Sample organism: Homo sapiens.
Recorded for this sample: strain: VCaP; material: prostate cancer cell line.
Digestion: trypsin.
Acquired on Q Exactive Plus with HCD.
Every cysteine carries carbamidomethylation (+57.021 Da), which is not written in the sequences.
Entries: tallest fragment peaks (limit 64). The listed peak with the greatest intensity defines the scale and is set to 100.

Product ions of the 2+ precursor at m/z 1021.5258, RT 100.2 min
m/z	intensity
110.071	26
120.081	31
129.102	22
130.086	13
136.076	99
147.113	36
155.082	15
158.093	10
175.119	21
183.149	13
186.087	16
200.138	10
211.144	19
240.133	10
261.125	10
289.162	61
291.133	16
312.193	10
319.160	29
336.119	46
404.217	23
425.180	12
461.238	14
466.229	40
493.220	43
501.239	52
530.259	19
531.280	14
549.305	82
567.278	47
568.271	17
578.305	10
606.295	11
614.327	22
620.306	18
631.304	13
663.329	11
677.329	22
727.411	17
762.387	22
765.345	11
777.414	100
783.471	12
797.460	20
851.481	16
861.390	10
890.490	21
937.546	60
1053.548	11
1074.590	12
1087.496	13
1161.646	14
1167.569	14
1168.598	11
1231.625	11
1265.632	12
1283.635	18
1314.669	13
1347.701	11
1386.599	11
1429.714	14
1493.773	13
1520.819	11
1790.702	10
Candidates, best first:
1. [Formyl]-VYIGSFWSHPLLIPDNR | strong
Modified residues: formylation on the N-terminus; Chemical formula: C97H140N24O25; Calculated monoisotopic mass: 2041.0421 Da; Error: -2.5 ppm; Bond coverage: 12 of 16; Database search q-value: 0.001; Observed mass: 2041.037 Da; Residues whose order the peaks leave open: V1-Y2, S5-F6, P10-L11, P14-D15
Peaks accounted for: 110.071 -> Imm-H | 120.081 -> Imm-F | 136.076 -> Imm-Y | 158.093 -> y1-NH3 | 175.119 -> y1 | 289.162 -> y2 | 291.133 -> b2 | 404.217 -> b3 | 461.238 -> b4 | 501.239 -> y4 | 530.259 -> b5-H2O | 614.327 -> y5 | 677.329 -> b6-H2O | 727.411 -> y6 | 937.546 -> y8 | 1074.590 -> y9 | 1087.496 -> b9-H2O | 1161.646 -> y10 | 1347.701 -> y11